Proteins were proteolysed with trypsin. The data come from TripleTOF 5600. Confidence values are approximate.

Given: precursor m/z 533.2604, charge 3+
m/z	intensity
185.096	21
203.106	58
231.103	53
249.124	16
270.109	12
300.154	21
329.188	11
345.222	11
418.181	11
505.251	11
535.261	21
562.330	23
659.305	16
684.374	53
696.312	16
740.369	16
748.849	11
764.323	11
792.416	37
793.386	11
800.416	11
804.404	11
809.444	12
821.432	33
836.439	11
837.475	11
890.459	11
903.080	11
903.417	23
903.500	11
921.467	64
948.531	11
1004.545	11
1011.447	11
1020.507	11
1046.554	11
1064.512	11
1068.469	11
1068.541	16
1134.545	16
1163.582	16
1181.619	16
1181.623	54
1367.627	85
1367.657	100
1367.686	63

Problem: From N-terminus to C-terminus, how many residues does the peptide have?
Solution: 14 residues long.

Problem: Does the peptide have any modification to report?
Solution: No, none.

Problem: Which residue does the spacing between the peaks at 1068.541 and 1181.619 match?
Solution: For a gap of 113.078, the match is leucine or isoleucine (L/I), with residue mass 113.084.

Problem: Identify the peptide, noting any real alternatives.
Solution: TEGELFETEKEASK
Confidence: 99%

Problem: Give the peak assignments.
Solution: y5 (562.33), y7 (792.42), y8 (921.47), y9 (1068.54), y10 (1181.62), y12 (1367.66), y13++ (748.85), b2 (231.10), y10-H2O (1163.58), y13-NH3++ (740.37), b3-H2O (270.11), b6-H2O (659.31), a2 (203.11), int(KEA) (329.19)

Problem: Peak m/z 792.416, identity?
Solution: Peak m/z 792.416 -> y7: the last 7 residues (TEKEASK), charge 1+.

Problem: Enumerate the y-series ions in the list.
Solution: y5, y7, y8, y9, y10, y12 and y13.

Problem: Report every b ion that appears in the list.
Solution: b2.

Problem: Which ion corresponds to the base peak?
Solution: m/z 1367.657 is assigned as y12, that is, the last 12 residues (GELFETEKEASK), charge 1+.